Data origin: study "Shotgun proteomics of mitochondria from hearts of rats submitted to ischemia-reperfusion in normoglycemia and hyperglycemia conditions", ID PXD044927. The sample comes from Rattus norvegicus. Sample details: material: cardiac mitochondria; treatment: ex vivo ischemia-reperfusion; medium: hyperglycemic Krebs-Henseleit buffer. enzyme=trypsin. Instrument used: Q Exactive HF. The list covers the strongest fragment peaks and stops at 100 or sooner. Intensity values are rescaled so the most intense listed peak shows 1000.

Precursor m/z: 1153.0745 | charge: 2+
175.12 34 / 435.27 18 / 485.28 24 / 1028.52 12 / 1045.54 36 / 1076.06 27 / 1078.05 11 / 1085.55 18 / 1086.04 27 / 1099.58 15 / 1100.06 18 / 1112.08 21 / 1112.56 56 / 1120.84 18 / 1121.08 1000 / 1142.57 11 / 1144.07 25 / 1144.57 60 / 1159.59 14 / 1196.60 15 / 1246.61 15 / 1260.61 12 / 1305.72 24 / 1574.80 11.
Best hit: IRENM(ox)ASLQSNPQQQELFR
Certainty: fairly confident, 90%
PTMs: oxidation on M5
Elemental formula: C96H157N31O33S
Intensity explained: 83%
Cleavages seen: 6 of 18
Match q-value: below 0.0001
Organism: Rattus norvegicus
Observed mass: 2304.134 Da
Residues the ladder does not order: I1-A6, S7-Q9, P12-E16, L17-F18
Peak assignments:
mz,ion
175.12,y1
435.27,y3
1028.52,y8-NH3
1045.54,y8
1121.08,precursor-CH4SO++
1142.57,y9-NH3
1144.07,precursor-H2O++
1144.57,precursor-NH3++
1159.59,y9
1196.60,b11-CH4SO
1246.61,y10
1260.61,b11
1574.80,y13